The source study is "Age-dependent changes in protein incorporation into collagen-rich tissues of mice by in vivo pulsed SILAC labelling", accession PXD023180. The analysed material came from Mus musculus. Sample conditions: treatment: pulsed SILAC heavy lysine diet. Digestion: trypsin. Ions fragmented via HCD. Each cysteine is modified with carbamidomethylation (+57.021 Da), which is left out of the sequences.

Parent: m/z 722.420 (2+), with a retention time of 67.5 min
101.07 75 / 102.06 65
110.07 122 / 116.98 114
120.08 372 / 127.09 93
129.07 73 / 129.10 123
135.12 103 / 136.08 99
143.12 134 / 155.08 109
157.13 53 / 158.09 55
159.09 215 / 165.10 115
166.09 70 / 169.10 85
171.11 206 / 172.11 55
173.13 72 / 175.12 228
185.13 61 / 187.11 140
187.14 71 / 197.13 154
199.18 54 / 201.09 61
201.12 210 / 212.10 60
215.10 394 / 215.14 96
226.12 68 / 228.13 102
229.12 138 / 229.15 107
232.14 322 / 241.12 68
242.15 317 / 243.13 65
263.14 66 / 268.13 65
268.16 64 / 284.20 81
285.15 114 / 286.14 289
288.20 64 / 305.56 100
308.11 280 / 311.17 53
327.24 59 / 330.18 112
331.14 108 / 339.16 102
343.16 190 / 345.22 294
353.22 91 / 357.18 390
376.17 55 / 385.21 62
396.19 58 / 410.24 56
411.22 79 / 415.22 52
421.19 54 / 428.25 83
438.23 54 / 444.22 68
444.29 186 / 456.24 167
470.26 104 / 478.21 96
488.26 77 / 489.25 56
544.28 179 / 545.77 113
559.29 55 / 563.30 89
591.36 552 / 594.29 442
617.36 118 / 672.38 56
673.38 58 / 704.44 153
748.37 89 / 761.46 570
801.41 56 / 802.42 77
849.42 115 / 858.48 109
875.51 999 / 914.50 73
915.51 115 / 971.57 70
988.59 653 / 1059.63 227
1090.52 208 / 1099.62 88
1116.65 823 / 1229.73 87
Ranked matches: {"VDIGALNGIFVLGR": "99%"}
Elemental formula: C66H110N18O18
Theoretical neutral mass: 1442.8245 Da
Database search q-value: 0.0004
Observed mass: 1442.825 Da
Labelled peaks:
- 875.51: y(8)
- 1116.65: y(11)
- 988.59: y(9)
- 761.46: y(7)
- 591.36: y(5)
- 215.10: b(2)
- 357.18: internal DIGA
- 120.08: imm. F
- 232.14: y(2)
- 242.15: internal IGA
- 345.22: y(3)
- 286.14: internal DIG
- 175.12: y(1)
- 1059.63: y(10)
- 201.12: internal DI-CO
- 171.11: internal IG
- 444.29: y(4)
- 456.24: b(5)
- 704.44: y(6)
- 187.11: a(2)
- 229.12: internal DI
- 143.12: internal IG-CO
- 285.15: internal LNG
- 858.48: y(8)-NH3
- 228.13: internal LN
- 1229.73: y(12)
- 428.25: a(5)
- 101.07: internal GA-CO
- 129.07: internal GA
- 971.57: y(9)-NH3
- 385.21: b(4)
- 185.13: internal AL
- 158.09: y(1)-NH3
- 438.23: b(5)-H2O
- 157.13: internal AL-CO